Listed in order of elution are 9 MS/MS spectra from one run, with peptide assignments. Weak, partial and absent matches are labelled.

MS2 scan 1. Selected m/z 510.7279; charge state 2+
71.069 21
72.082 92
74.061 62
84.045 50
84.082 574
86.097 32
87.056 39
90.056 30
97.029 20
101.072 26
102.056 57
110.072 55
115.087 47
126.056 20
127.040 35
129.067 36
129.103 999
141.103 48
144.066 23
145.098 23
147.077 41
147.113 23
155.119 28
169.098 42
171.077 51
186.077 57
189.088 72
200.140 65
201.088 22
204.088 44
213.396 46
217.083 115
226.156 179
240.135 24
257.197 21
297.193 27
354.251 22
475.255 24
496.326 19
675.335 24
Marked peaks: no assignments
Possible identities: no peptide assigned

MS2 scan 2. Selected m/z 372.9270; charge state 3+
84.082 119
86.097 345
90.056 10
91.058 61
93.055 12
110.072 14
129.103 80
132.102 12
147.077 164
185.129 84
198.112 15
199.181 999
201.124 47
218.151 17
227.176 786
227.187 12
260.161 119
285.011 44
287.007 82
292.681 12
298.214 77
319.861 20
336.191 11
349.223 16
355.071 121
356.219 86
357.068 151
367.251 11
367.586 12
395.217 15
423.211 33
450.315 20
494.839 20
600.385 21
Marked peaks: no assignments
Possible identities: no peptide assigned

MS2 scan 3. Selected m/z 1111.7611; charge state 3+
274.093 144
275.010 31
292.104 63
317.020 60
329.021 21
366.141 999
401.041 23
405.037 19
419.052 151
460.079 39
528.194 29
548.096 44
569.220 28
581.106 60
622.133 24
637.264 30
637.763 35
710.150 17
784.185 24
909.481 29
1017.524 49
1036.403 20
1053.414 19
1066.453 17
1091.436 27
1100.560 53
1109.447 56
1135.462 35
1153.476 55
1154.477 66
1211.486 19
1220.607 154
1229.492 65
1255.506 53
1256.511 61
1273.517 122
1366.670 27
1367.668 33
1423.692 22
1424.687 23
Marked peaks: no assignments
Possible identities: no peptide assigned

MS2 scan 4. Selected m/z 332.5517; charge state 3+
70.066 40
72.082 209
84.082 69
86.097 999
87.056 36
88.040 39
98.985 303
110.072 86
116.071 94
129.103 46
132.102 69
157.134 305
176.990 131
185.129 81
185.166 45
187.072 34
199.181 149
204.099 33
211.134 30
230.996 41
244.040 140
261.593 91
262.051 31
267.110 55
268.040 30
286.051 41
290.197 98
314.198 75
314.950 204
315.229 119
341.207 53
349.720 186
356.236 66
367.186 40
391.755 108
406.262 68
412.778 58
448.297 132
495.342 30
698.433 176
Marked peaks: 116.071 (y1 +P); 314.198 (y5^2); 698.433 (y6 +A); 349.720 (y6^2); 406.262 (y7^2 +L); 185.129 (b2 +AL); 341.207 (y6-NH3^2); 157.134 (a2); 70.066 (P immonium); 72.082 (V immonium); 84.082 (K-NH3 immonium); 86.097 (L/I immonium)
Possible identities:
1. ALLAQKVRP (75%)

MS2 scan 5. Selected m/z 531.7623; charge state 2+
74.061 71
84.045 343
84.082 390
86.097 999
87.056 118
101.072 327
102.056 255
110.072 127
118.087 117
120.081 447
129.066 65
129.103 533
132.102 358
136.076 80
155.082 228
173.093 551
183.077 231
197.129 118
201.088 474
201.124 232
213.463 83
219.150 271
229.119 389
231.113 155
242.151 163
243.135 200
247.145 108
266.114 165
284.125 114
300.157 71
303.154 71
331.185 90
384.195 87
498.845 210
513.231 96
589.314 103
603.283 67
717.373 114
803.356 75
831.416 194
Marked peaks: 132.102 (y1 +L); 201.088 (b2 +AE); 300.157 (b3 +V); 803.356 (b7); 242.151 (y2-H2O); 243.135 (y2-NH3); 183.077 (b2-H2O); 173.093 (a2); 84.045 (E-H2O immonium); 84.082 (K-NH3 immonium); 86.097 (L/I immonium); 101.072 (Q immonium); 102.056 (E immonium)
Possible identities:
1. AEVKDMEQL (75%)
2. TAMDLAAEQL (15%)
The fragments do not clearly separate these candidates.

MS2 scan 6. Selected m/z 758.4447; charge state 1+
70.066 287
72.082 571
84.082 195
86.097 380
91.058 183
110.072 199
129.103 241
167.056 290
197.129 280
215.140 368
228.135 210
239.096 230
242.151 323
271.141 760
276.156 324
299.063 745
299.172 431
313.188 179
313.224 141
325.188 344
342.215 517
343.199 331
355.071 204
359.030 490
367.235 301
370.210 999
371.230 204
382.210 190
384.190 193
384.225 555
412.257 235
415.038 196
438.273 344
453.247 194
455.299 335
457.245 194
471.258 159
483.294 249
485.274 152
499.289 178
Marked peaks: 276.156 (y3 +TGV); 242.151 (b3 +AAV); 299.172 (b4 +G); 370.210 (b5 +A); 483.294 (b6 +L); 371.230 (y4-H2O); 499.289 (y6-H2O); 342.215 (a5); 455.299 (a6); 228.135 (internal AVG); 343.199 (internal GALT); 72.082 (V immonium); 86.097 (L/I immonium)
Possible identities:
1. AAVGALTGV (85%)

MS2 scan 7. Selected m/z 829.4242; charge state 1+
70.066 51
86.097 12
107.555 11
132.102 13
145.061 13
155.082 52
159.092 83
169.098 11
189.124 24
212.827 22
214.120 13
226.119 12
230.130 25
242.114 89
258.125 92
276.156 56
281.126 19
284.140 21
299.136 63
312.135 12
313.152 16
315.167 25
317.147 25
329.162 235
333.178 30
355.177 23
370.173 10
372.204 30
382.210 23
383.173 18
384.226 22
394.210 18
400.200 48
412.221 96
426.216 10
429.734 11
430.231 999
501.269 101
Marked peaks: no assignments
Possible identities: none found

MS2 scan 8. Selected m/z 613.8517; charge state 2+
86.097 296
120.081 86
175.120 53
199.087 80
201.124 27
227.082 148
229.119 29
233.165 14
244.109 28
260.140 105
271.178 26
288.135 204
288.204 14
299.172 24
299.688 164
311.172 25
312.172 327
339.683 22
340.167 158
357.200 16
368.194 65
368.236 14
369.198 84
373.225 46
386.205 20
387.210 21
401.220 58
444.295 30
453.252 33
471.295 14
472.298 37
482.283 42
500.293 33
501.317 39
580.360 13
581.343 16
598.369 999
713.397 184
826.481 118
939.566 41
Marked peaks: no assignments
Possible identities: unknown

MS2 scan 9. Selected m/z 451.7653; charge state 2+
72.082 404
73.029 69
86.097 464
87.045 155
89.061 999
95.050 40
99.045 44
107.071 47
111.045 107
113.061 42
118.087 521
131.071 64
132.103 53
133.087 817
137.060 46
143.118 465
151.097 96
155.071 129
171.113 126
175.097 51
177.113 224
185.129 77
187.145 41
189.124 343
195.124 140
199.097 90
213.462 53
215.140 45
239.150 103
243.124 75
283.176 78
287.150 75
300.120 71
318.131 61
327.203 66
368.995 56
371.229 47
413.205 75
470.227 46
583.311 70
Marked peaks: 118.087 (y1 +V); 189.124 (y2 +A); 171.113 (b2 +AV); 371.229 (b4 +LS); 583.311 (b6-H2O); 143.118 (a2); 300.120 (internal STE-H2O); 318.131 (internal STE); 72.082 (V immonium); 86.097 (L/I immonium)
Possible identities:
1. AVLSTELAV (50%)
2. GLSETILAV (20%)
3. SETILAVGL (5%)
The fragments do not clearly separate these candidates.

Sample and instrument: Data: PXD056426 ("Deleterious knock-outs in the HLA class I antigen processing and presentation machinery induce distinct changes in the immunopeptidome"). organism=Homo sapiens. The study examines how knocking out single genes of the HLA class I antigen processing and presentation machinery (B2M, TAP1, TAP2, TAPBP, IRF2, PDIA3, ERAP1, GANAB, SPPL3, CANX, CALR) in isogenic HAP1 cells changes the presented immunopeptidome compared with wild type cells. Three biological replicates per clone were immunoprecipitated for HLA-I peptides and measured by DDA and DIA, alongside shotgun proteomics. Sample conditions: strain: HAP1; material: cultured cells; extract: HLA class I immunopeptides (W6/32 immunoprecipitation). No protease was added before measurement. The mass spectrometer used was Q Exactive HF, with HCD as the fragmentation method.